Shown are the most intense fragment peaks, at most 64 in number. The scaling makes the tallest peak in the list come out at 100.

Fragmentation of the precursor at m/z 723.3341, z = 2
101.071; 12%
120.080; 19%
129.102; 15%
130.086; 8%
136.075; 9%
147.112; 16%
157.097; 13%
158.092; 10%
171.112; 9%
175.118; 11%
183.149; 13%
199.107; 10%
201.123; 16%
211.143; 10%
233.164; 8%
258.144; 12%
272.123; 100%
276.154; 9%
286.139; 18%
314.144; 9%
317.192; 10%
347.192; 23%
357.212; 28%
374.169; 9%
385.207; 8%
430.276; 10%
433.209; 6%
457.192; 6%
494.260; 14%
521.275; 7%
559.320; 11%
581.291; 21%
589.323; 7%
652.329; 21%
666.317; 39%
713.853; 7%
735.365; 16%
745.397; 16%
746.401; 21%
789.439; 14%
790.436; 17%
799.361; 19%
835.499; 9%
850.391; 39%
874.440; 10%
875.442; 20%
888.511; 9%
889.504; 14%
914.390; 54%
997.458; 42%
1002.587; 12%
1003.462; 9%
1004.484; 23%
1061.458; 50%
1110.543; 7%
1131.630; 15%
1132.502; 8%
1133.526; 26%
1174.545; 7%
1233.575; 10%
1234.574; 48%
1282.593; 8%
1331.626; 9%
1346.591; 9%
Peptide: VGDLFDM[Oxidation]ASFAEK
Conf.: 99%
Calculated monoisotopic mass: 1444.6544 Da | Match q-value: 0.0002 | Taxon: Vibrio cholerae | Precursor neutral mass: 1444.654 Da | Stretches of unproven order: none
Explained peaks: {"120.080": "Imm-F", "129.102": "a(2)", "130.086": "y(1)-NH3", "147.112": "y(1)", "157.097": "b(2)", "258.144": "y(2)-H2O", "272.123": "b(3)", "276.154": "y(2)", "286.139": "int. GDL", "347.192": "y(3)", "357.212": "a(4)", "385.207": "b(4)", "433.209": "int. GDLF", "494.260": "y(4)", "581.291": "y(5)", "652.329": "y(6)", "735.365": "y(7)-CH4SO", "799.361": "y(7)", "850.391": "y(8)-CH4SO", "914.390": "y(8)", "997.458": "y(9)-CH4SO", "1061.458": "y(9)", "1110.543": "y(10)-CH4SO", "1174.545": "y(10)", "1282.593": "y(12)-CH4SO", "1346.591": "y(12)"}

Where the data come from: Sample from Vibrio cholerae O1 biovar El Tor str. N16961. The sample: material: cell lysate immunoprecipitate; genotype: wild type with SPA-tagged vcdP over-expression plasmid; treatment: anti-FLAG pull-down; medium: LB; time: mid-log phase. Enzymatic digestion was performed using trypsin. Fragmentation by HCD; spectra measured on Q Exactive Plus.